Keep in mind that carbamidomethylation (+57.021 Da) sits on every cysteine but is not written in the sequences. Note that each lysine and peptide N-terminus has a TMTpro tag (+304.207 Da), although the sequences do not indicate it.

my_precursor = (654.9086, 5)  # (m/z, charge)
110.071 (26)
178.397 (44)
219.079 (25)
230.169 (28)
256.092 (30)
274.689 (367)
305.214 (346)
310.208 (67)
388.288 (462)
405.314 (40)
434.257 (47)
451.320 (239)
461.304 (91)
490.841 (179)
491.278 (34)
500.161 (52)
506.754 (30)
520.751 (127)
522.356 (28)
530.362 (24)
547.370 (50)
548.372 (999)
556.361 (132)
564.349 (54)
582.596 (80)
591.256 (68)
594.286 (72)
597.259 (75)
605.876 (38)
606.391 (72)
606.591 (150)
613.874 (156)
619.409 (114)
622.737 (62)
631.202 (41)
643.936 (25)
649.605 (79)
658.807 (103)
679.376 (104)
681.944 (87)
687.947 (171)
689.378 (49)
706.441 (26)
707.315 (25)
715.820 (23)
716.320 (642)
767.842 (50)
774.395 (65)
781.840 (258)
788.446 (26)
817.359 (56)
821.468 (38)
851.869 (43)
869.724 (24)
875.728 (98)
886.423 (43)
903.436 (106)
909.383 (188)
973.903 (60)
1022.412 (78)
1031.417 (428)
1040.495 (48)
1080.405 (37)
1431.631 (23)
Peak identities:
| m/z | ion |
|---|---|
| 451.320 | y(1) |
| 548.372 | y(2) |
| 274.689 | y(2)^2+ |
| 490.841 | y(3)^2+ |
| 556.361 | y(4)^2+ |
| 613.874 | y(5)^2+ |
| 434.257 | b(1) |
| 491.278 | b(2) |
| 774.395 | b(5) |
| 903.436 | b(6) |
| 1040.495 | b(7) |
| 520.751 | b(7)^2+ |
| 594.286 | b(8)^2+ |
| 658.807 | b(9)^2+ |
| 1431.631 | b(10) |
| 716.320 | b(10)^2+ |
| 781.840 | b(11)^2+ |
| 817.359 | b(12)^2+ |
| 1080.405 | b(16)^2+ |
| 530.362 | y(2)-H2O |
| 707.315 | b(10)-H2O^2+ |
| 851.869 | b(13)-H3PO4^2+ |
| 909.383 | b(14)-H3PO4^2+ |
| 973.903 | b(15)-H3PO4^2+ |
| 1031.417 | b(16)-H3PO4^2+ |
| 564.349 | MK internal |
| 679.376 | DMK internal |
| 110.071 | immonium H |
| 305.214 | cleaved tag |
Putative peptide: EGPGEEHFEDMAS[Phospho]DEDMKPK
ID confidence: 0.99
Monoisotopic mass: 3269.5079 Da; Mass error: -0.4 ppm; Share of listed intensity explained: 67%; Cleavages seen: 15 of 19; Protein's organism: Homo sapiens; Residues whose order the peaks leave open: P3-E5, S13-E15

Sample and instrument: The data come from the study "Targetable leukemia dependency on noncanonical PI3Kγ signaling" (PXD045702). Material from Homo sapiens was analysed. The sample: extract: phosphopeptide enrichment (Fe-NTA). Digested with trypsin. The spectra come from Orbitrap Fusion Lumos, and fragmentation was by HCD.